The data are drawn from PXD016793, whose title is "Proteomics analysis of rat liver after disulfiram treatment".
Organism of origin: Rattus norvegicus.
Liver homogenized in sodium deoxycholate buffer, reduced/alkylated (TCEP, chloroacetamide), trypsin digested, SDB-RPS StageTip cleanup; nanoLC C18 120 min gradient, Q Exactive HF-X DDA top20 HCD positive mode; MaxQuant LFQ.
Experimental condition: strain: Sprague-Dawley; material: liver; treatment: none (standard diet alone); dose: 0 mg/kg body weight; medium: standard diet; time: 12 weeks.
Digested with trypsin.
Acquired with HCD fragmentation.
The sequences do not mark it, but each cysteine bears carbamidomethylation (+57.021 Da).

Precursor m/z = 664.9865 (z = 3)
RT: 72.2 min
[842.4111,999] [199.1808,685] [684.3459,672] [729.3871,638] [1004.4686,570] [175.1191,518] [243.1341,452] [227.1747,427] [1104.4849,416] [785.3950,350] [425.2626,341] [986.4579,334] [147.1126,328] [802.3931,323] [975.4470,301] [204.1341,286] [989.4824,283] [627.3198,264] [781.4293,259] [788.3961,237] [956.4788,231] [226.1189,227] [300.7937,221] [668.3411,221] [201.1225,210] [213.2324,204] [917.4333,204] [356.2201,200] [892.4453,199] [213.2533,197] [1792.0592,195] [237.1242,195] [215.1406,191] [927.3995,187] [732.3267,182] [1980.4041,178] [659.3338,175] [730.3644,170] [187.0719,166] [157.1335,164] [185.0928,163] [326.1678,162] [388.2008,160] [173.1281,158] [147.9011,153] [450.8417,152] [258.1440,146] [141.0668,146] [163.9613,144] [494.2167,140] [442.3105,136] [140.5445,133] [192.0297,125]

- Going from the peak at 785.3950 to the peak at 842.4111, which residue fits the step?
  The gap is 57.0161, which matches glycine (G), residue mass 57.0215.

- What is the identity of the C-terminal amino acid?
  Arginine, R.

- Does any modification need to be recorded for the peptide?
  No.

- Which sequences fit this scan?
  KLSLCGEESFGTGSDHIR, confident, 99%

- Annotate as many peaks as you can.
  175.1191 y1; 425.2626 y3; 442.3105 b4; 627.3198 y5; 684.3459 y6; 785.3950 y7; 788.3961 b7; 842.4111 y8; 917.4333 b8; 986.4579 b9-H2O; 989.4824 y9; 1004.4686 b9

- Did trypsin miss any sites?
  No cut occurred after K1, so the count is 1.

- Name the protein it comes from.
  Phosphoglucomutase-1 (Pgm1, P38652), residues 370 to 387.